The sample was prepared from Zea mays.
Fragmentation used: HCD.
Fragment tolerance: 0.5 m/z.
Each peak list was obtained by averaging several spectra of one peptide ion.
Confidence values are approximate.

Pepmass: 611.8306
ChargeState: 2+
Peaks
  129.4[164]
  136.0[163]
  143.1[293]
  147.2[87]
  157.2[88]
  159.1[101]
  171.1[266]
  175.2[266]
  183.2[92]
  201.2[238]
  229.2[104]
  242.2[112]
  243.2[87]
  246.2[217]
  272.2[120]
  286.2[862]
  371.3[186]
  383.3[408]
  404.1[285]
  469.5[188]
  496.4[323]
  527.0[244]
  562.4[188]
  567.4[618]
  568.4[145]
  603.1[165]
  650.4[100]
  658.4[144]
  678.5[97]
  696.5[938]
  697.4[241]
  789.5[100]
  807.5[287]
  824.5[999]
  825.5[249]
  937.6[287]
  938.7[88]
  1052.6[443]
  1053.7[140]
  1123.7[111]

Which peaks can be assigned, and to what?
y(1) +R at 175.2; y(2) +A at 246.2; y(3) +H at 383.3; y(4) +I at 496.4; y(5) +A at 567.4; y(6) +E at 696.5; y(7) +Q at 824.5; y(8) +L at 937.6; y(8)(2+) at 469.5; y(9) +D at 1052.6; y(9)(2+) at 527.0; y(10) +A at 1123.7; y(10)(2+) at 562.4; b(2) +VA at 171.1; b(3) +D at 286.2; y(1)-H2O at 157.2; y(2)-NH3 at 229.2; y(6)-H2O at 678.5; y(7)-NH3 at 807.5; a(2) at 143.1; a(4) at 371.3; prec-H2O(2+) at 603.1; y(5) iso1 at 568.4; y(6) iso1 at 697.4; y(7) iso1 at 825.5; y(8) iso1 at 938.7; y(9) iso1 at 1053.7

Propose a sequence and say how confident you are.
VADLQEAIHAR [confident]

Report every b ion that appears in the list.
b2 and b3.

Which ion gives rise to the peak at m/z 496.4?
m/z 496.4 is labelled y(4), which refers to the last 4 residues (IHAR), charge 1+.